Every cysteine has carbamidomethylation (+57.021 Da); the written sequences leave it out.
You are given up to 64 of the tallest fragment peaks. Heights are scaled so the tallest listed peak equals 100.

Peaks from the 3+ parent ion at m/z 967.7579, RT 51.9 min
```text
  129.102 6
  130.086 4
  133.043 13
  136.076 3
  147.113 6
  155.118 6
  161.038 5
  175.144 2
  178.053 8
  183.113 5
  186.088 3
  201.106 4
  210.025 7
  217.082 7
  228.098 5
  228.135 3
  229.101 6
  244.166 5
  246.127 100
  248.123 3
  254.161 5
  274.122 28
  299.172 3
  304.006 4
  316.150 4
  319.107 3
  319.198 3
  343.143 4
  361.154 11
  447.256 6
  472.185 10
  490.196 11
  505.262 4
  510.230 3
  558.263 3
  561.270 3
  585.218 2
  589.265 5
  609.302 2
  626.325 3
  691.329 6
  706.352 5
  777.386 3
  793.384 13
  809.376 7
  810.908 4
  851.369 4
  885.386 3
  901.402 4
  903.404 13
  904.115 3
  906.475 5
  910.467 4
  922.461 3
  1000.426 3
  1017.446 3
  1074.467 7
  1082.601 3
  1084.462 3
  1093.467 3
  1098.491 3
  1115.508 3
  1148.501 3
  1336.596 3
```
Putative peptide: none found

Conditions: Taxonomy: Homo sapiens. Recorded for this sample: material: oocyte (single cell); time: metaphase II; treatment: in vivo maturation. The enzyme used for digestion was trypsin. Run on Q Exactive HF, fragmented with HCD.